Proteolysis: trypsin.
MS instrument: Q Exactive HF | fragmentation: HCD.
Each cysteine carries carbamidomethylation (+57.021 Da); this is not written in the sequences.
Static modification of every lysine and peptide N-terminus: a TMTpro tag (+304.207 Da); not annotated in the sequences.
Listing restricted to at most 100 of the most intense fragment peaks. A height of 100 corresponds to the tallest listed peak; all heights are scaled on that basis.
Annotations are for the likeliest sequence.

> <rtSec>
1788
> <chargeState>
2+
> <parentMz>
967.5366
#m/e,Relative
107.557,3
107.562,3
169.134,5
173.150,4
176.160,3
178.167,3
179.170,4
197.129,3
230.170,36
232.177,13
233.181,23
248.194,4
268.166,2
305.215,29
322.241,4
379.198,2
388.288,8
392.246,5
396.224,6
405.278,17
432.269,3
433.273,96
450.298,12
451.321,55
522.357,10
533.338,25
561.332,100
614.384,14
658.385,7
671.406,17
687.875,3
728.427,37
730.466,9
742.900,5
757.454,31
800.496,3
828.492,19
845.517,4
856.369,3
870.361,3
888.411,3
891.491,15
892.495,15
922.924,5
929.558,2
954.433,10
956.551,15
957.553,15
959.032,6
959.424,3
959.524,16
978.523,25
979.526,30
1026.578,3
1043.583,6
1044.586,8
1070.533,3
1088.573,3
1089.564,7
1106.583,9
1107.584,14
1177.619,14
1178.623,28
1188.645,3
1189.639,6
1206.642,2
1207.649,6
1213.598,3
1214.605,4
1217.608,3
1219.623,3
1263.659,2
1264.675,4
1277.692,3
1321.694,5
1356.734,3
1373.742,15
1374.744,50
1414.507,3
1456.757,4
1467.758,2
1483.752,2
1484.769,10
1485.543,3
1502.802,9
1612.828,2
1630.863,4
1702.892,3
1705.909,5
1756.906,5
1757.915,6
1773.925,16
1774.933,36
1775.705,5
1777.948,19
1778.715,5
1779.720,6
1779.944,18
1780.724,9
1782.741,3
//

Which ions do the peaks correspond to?
- y1 +K, 451.321
- y2 +Y, 614.384
- y3 +G, 671.406
- y4 +G, 728.427
- y5 +Y, 891.491
- y6 +S, 978.523
- y7 +Q, 1106.583
- y8 +A, 1177.619
- y10 +PV, 1373.742
- b1 +Q, 433.273
- b2 +Q, 561.332
- b3 +P, 658.385
- b4 +V, 757.454
- b5 +A, 828.492
- b6 +Q, 956.551
- b7 +S, 1043.583
- b8 +Y, 1206.642
- b9 +G, 1263.659
- b11 +GY, 1483.752
- y7-H2O, 1088.573
- y7-NH3, 1089.564
- y11-NH3, 1484.769
- b8-H2O, 1188.645
- a1, 405.278
- a2, 533.338
- a5, 800.496
- precursor-NH3 2+, 959.032
- int. PV-CO, 169.134
- int. PV, 197.129
- int. PVA, 268.166
- int. QPVA, 396.224
- intact tag, 305.215
- y5 isotope, 892.495
- b6 isotope, 957.553
- y6 isotope, 979.526

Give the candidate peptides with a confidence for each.
#1 QQPVAQSYGGYK 99%

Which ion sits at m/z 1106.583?
The peak at m/z 1106.583 is y7: the last 7 residues (QSYGGYK), charge 1+.

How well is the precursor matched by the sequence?
A theoretical m/z of 967.5350 puts the error at +1.6 ppm.

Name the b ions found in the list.
b1, b2, b3, b4, b5, b6, b7, b8, b9 and b11.